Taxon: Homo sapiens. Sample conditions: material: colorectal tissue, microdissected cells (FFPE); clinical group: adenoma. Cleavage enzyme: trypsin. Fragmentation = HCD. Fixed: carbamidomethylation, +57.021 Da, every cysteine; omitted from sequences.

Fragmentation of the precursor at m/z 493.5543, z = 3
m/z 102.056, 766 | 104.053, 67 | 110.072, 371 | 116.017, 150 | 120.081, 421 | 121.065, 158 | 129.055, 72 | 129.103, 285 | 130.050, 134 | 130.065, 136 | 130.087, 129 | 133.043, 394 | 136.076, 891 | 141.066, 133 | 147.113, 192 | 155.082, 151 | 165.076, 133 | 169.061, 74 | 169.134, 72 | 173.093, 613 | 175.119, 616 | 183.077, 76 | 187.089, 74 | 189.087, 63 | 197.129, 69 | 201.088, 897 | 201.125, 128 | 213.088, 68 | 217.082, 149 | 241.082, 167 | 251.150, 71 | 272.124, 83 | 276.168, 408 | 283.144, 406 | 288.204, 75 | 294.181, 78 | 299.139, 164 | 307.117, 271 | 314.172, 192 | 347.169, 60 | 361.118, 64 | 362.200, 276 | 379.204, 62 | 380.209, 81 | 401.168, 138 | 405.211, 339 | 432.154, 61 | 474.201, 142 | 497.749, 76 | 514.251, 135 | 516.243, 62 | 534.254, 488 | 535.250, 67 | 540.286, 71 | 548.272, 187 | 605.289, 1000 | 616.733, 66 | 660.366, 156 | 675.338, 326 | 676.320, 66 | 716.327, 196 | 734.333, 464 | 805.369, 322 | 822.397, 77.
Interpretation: AEAELCAEAEETR [0.99]
PTMs: only the fixed ones | Chemical formula: C58H95N17O26S | Calculated mass: 1477.6355 Da | Mass error: +3.8 ppm | Backbone bonds with an ion: 11 of 12 | Protein match: Myosin-14 (MYH14, Q7Z406) | Taxon: Homo sapiens | Neutral mass: 1477.641 Da | Order taken from the database: A1-E2
Annotation: y1 175.119; y2 276.168; y3 405.211; y4 534.254; y5 605.289; y6 734.333; y7 805.369; b2 201.088; b3 272.124; b4 401.168; b5 514.251; y4-H2O 516.243; y6-H2O 716.327; y8-H2O²⁺ 474.201; b2-H2O 183.077; a2 173.093; AEL internal 314.172; CAE internal 361.118; CAEA internal 432.154; imm. E 102.056; imm. C(cam) 133.043